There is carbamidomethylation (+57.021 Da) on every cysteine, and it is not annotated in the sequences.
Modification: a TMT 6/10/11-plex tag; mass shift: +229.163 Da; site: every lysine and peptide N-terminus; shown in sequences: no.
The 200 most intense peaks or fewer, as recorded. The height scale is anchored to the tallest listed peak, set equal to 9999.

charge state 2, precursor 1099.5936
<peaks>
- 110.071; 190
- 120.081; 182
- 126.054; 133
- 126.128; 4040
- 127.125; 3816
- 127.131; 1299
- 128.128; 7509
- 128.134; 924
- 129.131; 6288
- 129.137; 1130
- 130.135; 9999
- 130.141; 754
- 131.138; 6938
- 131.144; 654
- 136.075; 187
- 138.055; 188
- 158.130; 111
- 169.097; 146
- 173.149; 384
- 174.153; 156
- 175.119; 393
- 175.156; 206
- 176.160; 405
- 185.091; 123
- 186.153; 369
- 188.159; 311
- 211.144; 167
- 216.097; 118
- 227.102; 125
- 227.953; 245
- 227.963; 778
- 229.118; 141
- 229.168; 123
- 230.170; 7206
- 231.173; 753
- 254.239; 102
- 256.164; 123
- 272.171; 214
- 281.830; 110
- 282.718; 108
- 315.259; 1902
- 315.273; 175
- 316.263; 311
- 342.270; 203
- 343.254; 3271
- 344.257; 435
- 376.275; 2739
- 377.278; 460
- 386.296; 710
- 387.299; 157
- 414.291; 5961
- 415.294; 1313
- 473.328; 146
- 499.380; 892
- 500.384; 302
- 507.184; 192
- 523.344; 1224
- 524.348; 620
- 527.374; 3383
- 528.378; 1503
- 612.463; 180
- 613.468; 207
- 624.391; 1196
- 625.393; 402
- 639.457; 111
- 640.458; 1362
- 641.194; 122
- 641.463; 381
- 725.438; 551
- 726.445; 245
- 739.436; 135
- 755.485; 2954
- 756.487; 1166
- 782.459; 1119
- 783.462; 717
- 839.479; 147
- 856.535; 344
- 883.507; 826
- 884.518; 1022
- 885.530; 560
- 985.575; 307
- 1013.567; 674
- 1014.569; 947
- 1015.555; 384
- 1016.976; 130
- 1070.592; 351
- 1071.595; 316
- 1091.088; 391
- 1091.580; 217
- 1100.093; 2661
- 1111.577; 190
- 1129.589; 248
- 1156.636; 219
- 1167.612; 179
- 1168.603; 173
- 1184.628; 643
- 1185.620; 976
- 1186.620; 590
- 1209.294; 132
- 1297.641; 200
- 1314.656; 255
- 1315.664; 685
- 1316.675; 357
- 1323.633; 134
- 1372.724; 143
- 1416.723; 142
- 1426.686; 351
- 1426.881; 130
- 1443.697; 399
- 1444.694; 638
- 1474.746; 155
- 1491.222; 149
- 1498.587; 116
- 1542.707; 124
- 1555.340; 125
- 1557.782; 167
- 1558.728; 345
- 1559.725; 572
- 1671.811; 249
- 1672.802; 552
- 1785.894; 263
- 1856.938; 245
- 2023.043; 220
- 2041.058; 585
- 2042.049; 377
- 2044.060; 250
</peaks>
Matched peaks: 376.28 y1+ +K | 523.34 y2+ +F | 624.39 y3+ +T | 725.44 y4+ +T | 782.46 y5+ +G | 883.51 y6+ +T | 1185.62 y9+ +GNM | 1314.66 y10+ +E | 1443.70 y11+ +E | 1558.73 y12+ +D | 1671.81 y13+ +I | 343.25 b1+ +L | 414.29 b2+ +A | 527.37 b3+ +I | 640.46 b4+ +I | 755.49 b5+ +D | 1013.57 b7+ +EE | 1070.59 b8+ +G | 1184.63 b9+ +N | 1315.66 b10+ +M | 1416.72 b11+ +T | 1167.61 b9-NH3+ | 315.26 a1+ | 386.30 a2+ | 499.38 a3+ | 612.46 a4+ | 985.58 a7+ | 1156.64 a9+ | 229.12 int ID | 120.08 Imm-F | 230.17 intact tag | 126.13 reporter | 127.13 reporter | 127.13 reporter | 128.13 reporter | 128.13 reporter | 129.13 reporter | 129.14 reporter | 130.14 reporter | 130.14 reporter | 131.14 reporter | 131.14 reporter | 231.17 intact tag isotope | 316.26 a1+ isotope | 344.26 b1+ isotope | 377.28 y1+ isotope | 387.30 a2+ isotope | 415.29 b2+ isotope | 500.38 a3+ isotope | 524.35 y2+ isotope | 528.38 b3+ isotope | 625.39 y3+ isotope | 641.46 b4+ isotope | 726.45 y4+ isotope | 756.49 b5+ isotope | 783.46 y5+ isotope | 1071.60 b8+ isotope | 1186.62 y9+ isotope | 1316.68 b10+ isotope | 1444.69 y11+ isotope | 1559.73 y12+ isotope
Suggested sequence: LAIIDEEGNMTGTTFK, probability 99%
Mods: only the fixed ones; Theoretical neutral mass: 2197.1706 Da; Mass error: +0.9 ppm; Cleavages seen: 15 of 15; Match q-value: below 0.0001; Source protein: BRWD3 (BRWD3, Q9VC96); Protein's organism: Drosophila melanogaster; Neutral mass: 2197.173 Da; Order taken from the database: none

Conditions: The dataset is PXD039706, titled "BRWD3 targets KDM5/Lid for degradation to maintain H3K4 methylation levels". The sample analysed here came from Drosophila melanogaster. Experimental condition: material: embryos; time: 18-24 h after egg laying; extract: anti-HA immunoprecipitation; mixed conditions: BRWD3-HA IP and Oregon-R control IP, 3 replicates each. The proteins underwent trypsin digestion. The measurements used Orbitrap Fusion as the mass spectrometer and HCD for fragmentation.